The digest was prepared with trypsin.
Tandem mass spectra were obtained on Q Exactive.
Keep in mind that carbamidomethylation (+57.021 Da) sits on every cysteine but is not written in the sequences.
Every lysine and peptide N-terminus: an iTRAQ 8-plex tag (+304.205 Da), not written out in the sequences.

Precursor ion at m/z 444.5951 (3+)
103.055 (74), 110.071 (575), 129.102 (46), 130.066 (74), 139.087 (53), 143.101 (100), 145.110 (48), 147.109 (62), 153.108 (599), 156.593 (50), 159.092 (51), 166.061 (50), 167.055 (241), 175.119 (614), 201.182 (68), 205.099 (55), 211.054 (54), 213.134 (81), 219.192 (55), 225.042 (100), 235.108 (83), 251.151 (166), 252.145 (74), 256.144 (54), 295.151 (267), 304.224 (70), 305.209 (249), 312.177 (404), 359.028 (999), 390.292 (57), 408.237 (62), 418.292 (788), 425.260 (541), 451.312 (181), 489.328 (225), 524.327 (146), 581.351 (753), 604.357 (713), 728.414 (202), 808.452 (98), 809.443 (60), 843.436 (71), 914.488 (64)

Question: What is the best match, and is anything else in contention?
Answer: LADFGVLHR (confidence 0.99)

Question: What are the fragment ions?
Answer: 418.292 b1, 581.351 y5, 604.357 b3, 175.119 y1, 110.071 immonium H, 425.260 y3, 312.177 y2, 295.151 y2-NH3, 305.209 cleaved tag, 489.328 b2, 728.414 y6, 251.151 internal-LH, 524.327 y4, 808.452 b5, 213.134 y3++, 843.436 y7, 914.488 y8, 408.237 y3-NH3, 205.099 internal-FG, 156.593 y2++

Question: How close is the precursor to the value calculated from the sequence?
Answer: Error in ppm: -2.2 (calculated m/z 444.5961).

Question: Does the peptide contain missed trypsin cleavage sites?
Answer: None.

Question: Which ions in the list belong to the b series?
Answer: b1, b2, b3 and b5.

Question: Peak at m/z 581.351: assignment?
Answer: m/z 581.351 is y5: the last 5 residues (GVLHR), charge 1+.